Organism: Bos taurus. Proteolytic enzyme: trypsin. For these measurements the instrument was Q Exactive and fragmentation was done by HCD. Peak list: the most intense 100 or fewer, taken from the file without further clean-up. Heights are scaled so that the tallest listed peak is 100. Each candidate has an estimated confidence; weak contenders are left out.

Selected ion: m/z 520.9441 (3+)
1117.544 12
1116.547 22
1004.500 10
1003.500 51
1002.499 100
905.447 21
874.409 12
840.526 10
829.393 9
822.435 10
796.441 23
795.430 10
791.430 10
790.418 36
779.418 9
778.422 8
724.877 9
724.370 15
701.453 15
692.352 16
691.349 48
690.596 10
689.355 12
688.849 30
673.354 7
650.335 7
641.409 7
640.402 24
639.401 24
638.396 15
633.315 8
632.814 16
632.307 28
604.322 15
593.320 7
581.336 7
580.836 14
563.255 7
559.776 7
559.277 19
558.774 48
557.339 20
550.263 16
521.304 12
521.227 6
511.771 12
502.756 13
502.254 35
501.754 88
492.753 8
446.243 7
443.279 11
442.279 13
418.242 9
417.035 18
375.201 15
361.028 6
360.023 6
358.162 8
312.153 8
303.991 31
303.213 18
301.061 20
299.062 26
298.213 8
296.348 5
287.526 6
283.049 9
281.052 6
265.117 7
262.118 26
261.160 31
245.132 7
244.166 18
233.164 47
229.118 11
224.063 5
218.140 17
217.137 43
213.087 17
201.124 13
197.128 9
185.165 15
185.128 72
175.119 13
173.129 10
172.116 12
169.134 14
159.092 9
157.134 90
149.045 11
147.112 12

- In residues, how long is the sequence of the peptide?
  13 residues in total.

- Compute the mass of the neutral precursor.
  First m/z − 1.00728, then × 3: 1559.810 Da.

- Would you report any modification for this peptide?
  Nope.

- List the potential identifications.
  LALFNPDVSWDRK
Assignment confidence: very strong, 99%
Other contenders: n/a

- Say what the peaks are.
  147.112 (y1), 157.134 (a2), 159.092 (W immonium), 185.128 (b2), 213.087 (internal PD), 233.164 (internal LF-CO), 261.160 (internal LF), 262.118 (internal FN), 298.213 (b3), 303.213 (y2), 312.153 (internal PDV), 375.201 (internal LFN), 418.242 (y3), 446.243 (internal ALFN), 492.753 (y8-H2O^2), 501.754 (y8^2), 502.254 (y8^2+i), 502.756 (y8^2+2i), 550.263 (y9-NH3^2), 558.774 (y9^2), 559.277 (y9^2+i), 559.776 (y9^2+2i), 604.322 (y4), 632.307 (y10^2), 632.814 (y10^2+i), 633.315 (y10^2+2i), 688.849 (y11^2), 689.355 (y11^2+i), 691.349 (y5), 692.352 (y5+i), 724.370 (y12^2), 724.877 (y12^2+i), 790.418 (y6), 905.447 (y7), 1002.499 (y8), 1003.500 (y8+i), 1004.500 (y8+2i), 1116.547 (y9), 1117.544 (y9+i)

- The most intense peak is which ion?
  At m/z 1002.499 the ion is y8, which denotes the last 8 residues (PDVSWDRK), charge 1+.

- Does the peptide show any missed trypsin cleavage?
  The number of missed sites is 1: after R12.

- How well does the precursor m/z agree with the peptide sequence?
  Theoretical m/z 520.9438; mass error +0.5 ppm.

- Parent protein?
  Cytochrome c oxidase subunit NDUFA4 (NDUFA4, Q01321), residues 36 to 48.